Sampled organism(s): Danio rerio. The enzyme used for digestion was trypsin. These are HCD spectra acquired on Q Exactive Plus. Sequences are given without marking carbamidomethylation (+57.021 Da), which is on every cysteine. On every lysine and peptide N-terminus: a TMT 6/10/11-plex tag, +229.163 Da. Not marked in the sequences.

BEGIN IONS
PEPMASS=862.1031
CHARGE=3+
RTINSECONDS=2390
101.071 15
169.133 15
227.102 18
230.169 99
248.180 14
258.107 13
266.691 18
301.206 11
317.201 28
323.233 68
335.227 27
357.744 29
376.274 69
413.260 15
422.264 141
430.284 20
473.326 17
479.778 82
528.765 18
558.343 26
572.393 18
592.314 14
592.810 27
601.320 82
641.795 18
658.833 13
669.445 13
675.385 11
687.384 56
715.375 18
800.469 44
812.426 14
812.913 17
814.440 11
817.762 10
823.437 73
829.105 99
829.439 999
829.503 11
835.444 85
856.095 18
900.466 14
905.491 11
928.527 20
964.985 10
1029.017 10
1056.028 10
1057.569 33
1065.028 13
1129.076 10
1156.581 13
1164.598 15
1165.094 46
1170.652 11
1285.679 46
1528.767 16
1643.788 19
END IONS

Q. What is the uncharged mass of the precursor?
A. 2583.287 Da, which is the difference m/z − 1.00728 multiplied by 3.

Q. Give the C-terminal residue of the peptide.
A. Lysine, K.

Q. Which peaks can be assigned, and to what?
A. 101.071 [imm(Q)], 230.169 [tag ion], 258.107 [internal-QE], 266.691 [y2++], 317.201 [b1], 323.233 [y3++], 357.744 [y4-H3PO4++], 376.274 [y1], 422.264 [y5-H3PO4++], 430.284 [b2], 479.778 [y6-H3PO4++], 528.765 [y6++], 558.343 [b3], 601.320 [y8-H3PO4++], 641.795 [y8-NH3++], 658.833 [y9-H3PO4++], 687.384 [b4], 715.375 [y10-H3PO4++], 800.469 [b5], 829.439 [prec-H3PO4+++], 856.095 [prec-H2O+++], 900.466 [y13-H3PO4++], 928.527 [b6], 964.985 [y14-H3PO4++], 1029.017 [y15-H3PO4++], 1056.028 [b16-H3PO4++], 1057.569 [b7], 1170.652 [b8], 1285.679 [b9], 1528.767 [b11], 1643.788 [b12]

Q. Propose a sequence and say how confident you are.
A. {"SLQEIQELDQDDES(ph)LRK": 0.99}

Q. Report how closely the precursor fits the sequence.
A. Using the theoretical m/z of 862.1018, one obtains an error of +1.5 ppm.

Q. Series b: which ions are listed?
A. b1, b2, b3, b4, b5, b6, b7, b8, b9, b11 and b12.

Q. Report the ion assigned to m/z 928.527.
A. The peak at m/z 928.527 comes from b6, that is, the first 6 residues (SLQEIQ), charge 1+.